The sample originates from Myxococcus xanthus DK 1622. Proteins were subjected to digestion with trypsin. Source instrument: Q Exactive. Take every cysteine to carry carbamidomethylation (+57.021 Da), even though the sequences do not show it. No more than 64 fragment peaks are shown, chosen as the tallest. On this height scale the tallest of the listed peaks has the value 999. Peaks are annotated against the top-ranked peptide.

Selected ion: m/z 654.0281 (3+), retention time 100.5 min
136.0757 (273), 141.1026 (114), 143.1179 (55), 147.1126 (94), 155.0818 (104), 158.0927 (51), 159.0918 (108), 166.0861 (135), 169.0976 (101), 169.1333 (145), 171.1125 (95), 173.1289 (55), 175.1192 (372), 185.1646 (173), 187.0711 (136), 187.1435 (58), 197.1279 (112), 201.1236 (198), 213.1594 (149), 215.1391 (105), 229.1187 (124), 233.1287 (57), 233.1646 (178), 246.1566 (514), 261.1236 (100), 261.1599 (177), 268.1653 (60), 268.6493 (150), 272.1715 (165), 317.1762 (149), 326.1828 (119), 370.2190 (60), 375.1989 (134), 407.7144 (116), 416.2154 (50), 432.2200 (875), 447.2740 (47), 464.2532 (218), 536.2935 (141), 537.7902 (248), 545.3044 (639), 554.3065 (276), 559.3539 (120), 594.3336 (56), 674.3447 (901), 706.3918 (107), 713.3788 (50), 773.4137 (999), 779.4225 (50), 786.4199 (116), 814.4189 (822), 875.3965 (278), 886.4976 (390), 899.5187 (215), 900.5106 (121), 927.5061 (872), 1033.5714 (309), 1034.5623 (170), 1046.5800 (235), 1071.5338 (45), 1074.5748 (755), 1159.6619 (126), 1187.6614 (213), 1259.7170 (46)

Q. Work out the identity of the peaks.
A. 136.0757 Y immonium; 143.1179 LG-CO internal; 158.0927 y1-NH3; 171.1125 LG internal; 175.1192 y1; 185.1646 LV-CO internal; 187.0711 GE internal; 201.1236 VE-CO internal; 213.1594 LV internal; 229.1187 VE internal; 233.1287 PY-CO internal; 233.1646 LF-CO internal; 246.1566 y2; 261.1236 PY internal; 261.1599 LF internal; 268.6493 b5-H2O^2; 317.1762 b6-H2O^2; 326.1828 b6^2; 370.2190 b3; 375.1989 y3; 407.7144 b7^2; 432.2200 y4; 464.2532 b8^2; 536.2935 b5-H2O; 537.7902 b9^2; 545.3044 y5; 554.3065 b5; 594.3336 b10^2; 674.3447 y6; 773.4137 y7; 814.4189 b7; 886.4976 y8; 927.5061 b8; 1033.5714 y9; 1046.5800 a9; 1074.5748 b9; 1159.6619 a10; 1187.6614 b10

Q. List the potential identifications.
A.
* RVNPSPYLFLVELGEAR | 99%

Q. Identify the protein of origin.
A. Anthranilate synthase, component I (MXAN_6072, Q1CZG6), residues 271 to 287.

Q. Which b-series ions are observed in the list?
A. b3, b5, b6, b7, b8, b9 and b10.